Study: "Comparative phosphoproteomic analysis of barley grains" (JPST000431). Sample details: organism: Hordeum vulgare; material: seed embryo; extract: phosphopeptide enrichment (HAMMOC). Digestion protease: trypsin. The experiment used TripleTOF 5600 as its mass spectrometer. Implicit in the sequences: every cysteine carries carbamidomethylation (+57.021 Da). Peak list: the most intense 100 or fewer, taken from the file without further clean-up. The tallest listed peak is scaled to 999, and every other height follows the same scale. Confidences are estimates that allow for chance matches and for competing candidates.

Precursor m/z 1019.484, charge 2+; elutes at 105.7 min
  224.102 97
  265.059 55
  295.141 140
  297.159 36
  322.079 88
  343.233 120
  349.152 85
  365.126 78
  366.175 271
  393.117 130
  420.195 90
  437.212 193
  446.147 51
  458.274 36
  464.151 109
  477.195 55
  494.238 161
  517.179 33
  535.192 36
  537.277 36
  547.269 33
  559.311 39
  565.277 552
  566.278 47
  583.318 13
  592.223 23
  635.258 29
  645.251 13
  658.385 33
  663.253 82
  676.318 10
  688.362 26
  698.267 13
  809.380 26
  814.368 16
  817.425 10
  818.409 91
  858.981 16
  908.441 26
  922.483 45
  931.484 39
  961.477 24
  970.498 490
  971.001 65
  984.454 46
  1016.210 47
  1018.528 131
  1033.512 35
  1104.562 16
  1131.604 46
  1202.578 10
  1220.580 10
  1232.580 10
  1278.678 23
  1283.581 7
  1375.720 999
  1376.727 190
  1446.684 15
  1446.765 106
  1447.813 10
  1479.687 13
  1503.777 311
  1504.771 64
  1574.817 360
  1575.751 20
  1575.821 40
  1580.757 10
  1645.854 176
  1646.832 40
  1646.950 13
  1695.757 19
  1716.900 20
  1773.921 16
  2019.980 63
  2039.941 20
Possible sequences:
* S(ph)PGAAAGAPFLSICVTDPVK 90%
Mods: phosphorylation on S1
Explained intensity: 84%
Cleavages seen: 14 of 19
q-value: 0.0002
Marked peaks: 1375.720 (y12); 565.277 (b8-H3PO4); 970.498 (precursor-H3PO4^2); 1574.817 (y15); 1503.777 (y14); 366.175 (b5-H3PO4); 437.212 (b6-H3PO4); 1376.727 (y12 M+1); 1645.854 (y16); 494.238 (b7-H3PO4); 295.141 (b4-H3PO4); 393.117 (b4); 343.233 (y3); 464.151 (b5); 1446.765 (y13); 224.102 (b3-H3PO4); 818.409 (y7); 322.079 (b3); 663.253 (b8); 971.001 (precursor-H3PO4^2 M+1); 1504.771 (y14 M+1); 265.059 (b2); 446.147 (b5-H2O); 566.278 (b8-H3PO4 M+1); 1131.604 (y10); 922.483 (b11-H3PO4); 1575.821 (y15 M+1); 931.484 (y8); 559.311 (y5); 535.192 (b6); 658.385 (y6); 517.179 (b6-H2O); 635.258 (a8); 809.380 (b10-H3PO4); 688.362 (y12^2); 592.223 (b7); 1278.678 (y11); 1716.900 (y17); 1695.757 (b17); 1773.921 (y18); 645.251 (b8-H2O); 1479.687 (b15); 1202.578 (b13-H2O); 1220.580 (b13)